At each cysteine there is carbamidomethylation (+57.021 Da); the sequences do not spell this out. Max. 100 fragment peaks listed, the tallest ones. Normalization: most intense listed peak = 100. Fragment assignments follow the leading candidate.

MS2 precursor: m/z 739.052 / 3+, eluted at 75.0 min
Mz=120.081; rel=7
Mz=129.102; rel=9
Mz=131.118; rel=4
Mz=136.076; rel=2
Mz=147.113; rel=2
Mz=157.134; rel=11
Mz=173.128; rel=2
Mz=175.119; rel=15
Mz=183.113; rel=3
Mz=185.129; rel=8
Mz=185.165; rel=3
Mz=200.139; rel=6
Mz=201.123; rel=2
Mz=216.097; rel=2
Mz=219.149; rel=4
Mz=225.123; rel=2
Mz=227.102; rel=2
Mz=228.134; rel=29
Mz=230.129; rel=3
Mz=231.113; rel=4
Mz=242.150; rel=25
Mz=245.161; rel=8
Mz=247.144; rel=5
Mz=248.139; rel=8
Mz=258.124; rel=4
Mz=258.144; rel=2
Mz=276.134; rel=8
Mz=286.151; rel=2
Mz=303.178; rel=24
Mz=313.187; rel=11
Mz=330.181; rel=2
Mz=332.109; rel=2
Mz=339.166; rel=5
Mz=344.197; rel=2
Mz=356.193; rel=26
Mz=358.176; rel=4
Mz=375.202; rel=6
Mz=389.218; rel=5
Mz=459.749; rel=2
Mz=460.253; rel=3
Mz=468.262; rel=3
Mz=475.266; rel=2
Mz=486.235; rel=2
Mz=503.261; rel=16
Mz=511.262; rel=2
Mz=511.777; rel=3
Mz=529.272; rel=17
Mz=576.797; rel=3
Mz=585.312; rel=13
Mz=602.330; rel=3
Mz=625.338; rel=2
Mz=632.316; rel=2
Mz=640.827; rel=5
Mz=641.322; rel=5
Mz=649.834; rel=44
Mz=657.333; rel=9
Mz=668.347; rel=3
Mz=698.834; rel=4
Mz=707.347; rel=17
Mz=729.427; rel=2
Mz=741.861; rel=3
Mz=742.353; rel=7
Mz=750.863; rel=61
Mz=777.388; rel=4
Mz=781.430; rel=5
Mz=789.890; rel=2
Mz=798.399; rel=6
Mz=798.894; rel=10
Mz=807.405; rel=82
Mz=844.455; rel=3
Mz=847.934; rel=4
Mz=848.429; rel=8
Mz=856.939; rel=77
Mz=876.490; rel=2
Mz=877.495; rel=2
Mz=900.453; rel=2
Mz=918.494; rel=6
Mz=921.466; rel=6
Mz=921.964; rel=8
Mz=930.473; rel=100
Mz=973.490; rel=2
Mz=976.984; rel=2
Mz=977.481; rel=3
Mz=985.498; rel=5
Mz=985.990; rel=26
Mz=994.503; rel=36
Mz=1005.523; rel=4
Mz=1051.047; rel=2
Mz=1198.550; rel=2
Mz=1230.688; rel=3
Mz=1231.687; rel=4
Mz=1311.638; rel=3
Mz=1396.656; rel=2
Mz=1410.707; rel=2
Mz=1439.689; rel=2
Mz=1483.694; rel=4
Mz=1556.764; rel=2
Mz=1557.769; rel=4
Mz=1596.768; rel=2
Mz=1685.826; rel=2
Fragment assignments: 175.12: y1, 303.18: y2, 529.27: y4, 468.26: y7^2+, 511.78: y8^2+, 585.31: y9^2+, 649.83: y10^2+, 707.35: y11^2+, 750.86: y12^2+, 807.41: y13^2+, 856.94: y14^2+, 930.47: y15^2+, 994.50: y16^2+, 1051.05: y17^2+, 228.13: b2, 356.19: b3, 503.26: b4, 602.33: b5, 286.15: y2-17, 511.26: y4-18, 668.35: y5-17, 781.43: y6-17, 918.49: y7-17, 459.75: y7-17^2+, 1005.52: y8-17, 576.80: y9-17^2+, 640.83: y10-18^2+, 641.32: y10-17^2+, 1396.66: y11-17, 698.83: y11-17^2+, 1483.69: y12-17, 741.86: y12-18^2+, 742.35: y12-17^2+, 1596.77: y13-17, 798.40: y13-18^2+, 798.89: y13-17^2+, 847.93: y14-18^2+, 848.43: y14-17^2+, 921.47: y15-18^2+, 921.96: y15-17^2+, 985.50: y16-18^2+, 985.99: y16-17^2+, 339.17: b3-17, 486.24: b4-17, 900.45: b8-17, 200.14: a2, 475.27: a4, 173.13: internal-LS-28, 183.11: internal-LS-18, 201.12: internal-LS, 219.15: internal-FV-28, 227.10: internal-PE, 242.15: internal-IQ, 247.14: internal-FV, 248.14: internal-QF-28, 276.13: internal-QF, 332.11: internal-SDE, 375.20: internal-QFV, 389.22: internal-IQF, 120.08: Imm-F
Peptide candidates:
1. (carb)-AIQFVLSDEFSHLRPEQR (99%)
Elemental formula: C98H151N29O30; Calculated monoisotopic mass: 2214.1182 Da; Protein match: Structural maintenance of chromosomes protein 3 (SMC3, Q9UQE7); Position in protein: 44-61

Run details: Species of origin: Homo sapiens. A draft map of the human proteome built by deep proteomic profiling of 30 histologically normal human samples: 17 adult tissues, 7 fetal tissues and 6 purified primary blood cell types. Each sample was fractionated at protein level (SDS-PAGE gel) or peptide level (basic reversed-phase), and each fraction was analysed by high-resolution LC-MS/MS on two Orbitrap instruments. Experimental condition: clinical group: histologically normal; time: adult; material: natural killer cells; extract: basic reversed-phase peptide fractionation; method: basic reversed-phase fractionation, LTQ Orbitrap Elite; fraction: 23. The spectra were recorded with HCD fragmentation.